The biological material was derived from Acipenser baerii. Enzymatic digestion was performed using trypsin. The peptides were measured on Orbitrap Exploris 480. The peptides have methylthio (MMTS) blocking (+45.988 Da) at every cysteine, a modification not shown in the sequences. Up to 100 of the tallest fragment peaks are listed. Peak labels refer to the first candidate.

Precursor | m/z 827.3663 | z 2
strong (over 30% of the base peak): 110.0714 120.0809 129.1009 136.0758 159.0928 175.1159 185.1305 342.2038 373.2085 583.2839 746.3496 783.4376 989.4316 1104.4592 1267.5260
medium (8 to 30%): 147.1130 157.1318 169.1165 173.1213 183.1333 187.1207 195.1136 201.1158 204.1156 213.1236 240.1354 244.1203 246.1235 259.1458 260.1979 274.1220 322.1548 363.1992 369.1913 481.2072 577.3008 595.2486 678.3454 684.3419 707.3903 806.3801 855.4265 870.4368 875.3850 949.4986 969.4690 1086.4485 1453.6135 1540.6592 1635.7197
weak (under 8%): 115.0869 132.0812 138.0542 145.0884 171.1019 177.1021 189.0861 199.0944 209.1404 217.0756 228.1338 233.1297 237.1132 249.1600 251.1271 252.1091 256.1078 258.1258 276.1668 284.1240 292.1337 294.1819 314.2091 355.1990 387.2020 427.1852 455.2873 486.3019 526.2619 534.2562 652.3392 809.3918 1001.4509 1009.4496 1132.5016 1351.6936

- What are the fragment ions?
  175.12 = y_1 +R, 276.17 = y_2 +T, 363.20 = y_3 +S, 526.26 = y_4 +Y, 583.28 = y_5 +G, 746.35 = y_6 +Y, 875.39 = y_7 +E, 989.43 = y_8 +N, 1104.46 = y_9 +D, 1267.53 = y_10 +Y, 1453.61 = y_11 +W, 387.20 = b_3 +ISW, 1086.45 = y_9-H2O, 369.19 = b_3-H2O, 136.08 = imm(Y), 159.09 = imm(W)

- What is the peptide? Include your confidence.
  ISWYDNEYGYSTR (high)

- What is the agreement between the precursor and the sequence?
  The expected m/z is 827.3626, making the error +4.4 ppm.

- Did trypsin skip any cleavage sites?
  No.

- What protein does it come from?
  Glyceraldehyde-3-phosphate dehydrogenase (gapdh-2, A0AAD8CQR7, Acipenser oxyrinchus), residues 311 to 323.